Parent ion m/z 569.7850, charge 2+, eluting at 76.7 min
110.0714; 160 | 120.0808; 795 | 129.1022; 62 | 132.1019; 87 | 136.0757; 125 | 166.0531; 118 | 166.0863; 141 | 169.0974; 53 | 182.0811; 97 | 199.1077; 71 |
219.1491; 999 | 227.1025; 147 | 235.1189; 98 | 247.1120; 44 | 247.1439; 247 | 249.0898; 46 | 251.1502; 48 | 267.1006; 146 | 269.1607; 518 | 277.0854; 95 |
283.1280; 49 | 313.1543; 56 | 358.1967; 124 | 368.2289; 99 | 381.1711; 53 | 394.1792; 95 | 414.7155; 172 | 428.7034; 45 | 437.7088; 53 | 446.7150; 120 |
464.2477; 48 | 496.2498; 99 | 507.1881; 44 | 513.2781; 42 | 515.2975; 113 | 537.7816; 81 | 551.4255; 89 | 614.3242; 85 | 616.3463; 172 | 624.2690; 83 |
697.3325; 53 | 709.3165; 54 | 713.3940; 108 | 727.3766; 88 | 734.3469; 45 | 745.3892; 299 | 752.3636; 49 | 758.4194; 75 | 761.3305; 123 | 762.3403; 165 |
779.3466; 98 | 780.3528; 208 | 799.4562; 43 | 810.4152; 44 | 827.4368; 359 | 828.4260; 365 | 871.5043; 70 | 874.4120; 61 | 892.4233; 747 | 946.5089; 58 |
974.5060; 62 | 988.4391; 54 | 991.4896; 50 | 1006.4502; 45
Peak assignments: 110.0714 (imm H), 120.0808 (imm F), 132.1019 (y1), 219.1491 (a2), 247.1120 (int VM(ox)), 247.1439 (b2), 249.0898 (int M(ox)E-CO), 251.1502 (y2-H2O), 269.1607 (y2), 277.0854 (int M(ox)E), 368.2289 (y3), 394.1792 (b3), 414.7155 (y7-CH4SO++), 437.7088 (y7-H2O++), 446.7150 (y7++), 464.2477 (y8-CH4SO++), 496.2498 (y8++), 515.2975 (y4), 537.7816 (precursor-CH4SO++), 616.3463 (y5), 624.2690 (b5), 727.3766 (y6-H2O), 745.3892 (y6), 828.4260 (y7-CH4SO), 874.4120 (y7-H2O), 892.4233 (y7), 991.4896 (y8)
Ranked matches:
* FVM(ox)ETFVHL [high, 99%]
Mods: oxidation on M3
Formula: C54H79N11O14S
Monoisotopic mass: 1137.5529 Da
Matched intensity: 63%
Bond coverage: 8 of 8
Precursor neutral mass: 1137.555 Da

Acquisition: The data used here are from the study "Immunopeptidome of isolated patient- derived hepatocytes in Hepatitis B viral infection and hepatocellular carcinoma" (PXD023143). Biological source: Homo sapiens. Sample conditions: extract: HLA-I bound peptides (immunoprecipitation). Protease treatment was omitted before the peptides were measured. MS2 spectra: HCD, acquired on Orbitrap Fusion Lumos.